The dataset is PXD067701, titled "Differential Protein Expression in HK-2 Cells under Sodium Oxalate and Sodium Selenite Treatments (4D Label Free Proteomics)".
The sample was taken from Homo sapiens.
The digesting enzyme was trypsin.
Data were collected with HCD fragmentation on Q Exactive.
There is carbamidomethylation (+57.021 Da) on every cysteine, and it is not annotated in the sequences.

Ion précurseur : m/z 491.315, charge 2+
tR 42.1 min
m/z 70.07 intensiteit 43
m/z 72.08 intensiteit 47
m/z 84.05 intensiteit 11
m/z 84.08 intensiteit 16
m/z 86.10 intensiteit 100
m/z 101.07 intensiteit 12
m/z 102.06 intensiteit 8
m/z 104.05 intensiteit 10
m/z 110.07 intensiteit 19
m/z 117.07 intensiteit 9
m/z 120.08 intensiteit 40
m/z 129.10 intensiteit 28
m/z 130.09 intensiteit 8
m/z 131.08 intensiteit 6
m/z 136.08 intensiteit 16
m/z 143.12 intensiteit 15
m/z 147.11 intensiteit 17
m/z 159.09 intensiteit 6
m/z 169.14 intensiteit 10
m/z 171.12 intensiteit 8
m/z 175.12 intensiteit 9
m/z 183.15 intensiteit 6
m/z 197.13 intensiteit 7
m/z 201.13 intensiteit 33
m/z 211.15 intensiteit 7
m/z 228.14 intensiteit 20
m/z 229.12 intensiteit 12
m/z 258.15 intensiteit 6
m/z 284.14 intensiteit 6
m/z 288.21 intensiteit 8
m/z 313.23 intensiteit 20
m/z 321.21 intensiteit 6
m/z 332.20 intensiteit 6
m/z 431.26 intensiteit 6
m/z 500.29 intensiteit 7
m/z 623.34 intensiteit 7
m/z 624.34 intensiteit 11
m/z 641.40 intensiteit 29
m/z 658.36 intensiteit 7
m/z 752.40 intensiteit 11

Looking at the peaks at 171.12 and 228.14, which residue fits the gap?
A residue mass of 57.02, that of glycine (G), matches the observed gap of 57.02.

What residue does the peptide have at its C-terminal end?
Lysine (K).

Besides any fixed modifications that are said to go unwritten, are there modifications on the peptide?
None.

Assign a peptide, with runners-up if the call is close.
LGGIPIVANK
Certainty: 99%

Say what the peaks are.
mz,ion
147.11,y1
332.20,y3
431.26,y4
641.40,y6
321.21,y6^2
171.12,b2
228.14,b3
129.10,y1-H2O
130.09,y1-NH3
143.12,a2
70.07,Imm-P
72.08,Imm-V
84.08,Imm-K-NH3
86.10,Imm-L/I

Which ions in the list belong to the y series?
y1, y3, y4 and y6.

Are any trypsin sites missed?
None were missed.

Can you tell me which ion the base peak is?
That peak, m/z 86.10, is Imm-L/I: the immonium ion of leucine or isoleucine.

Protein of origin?
Armadillo repeat-containing protein 10 (ARMC10, Q8N2F6), residues 137 to 146.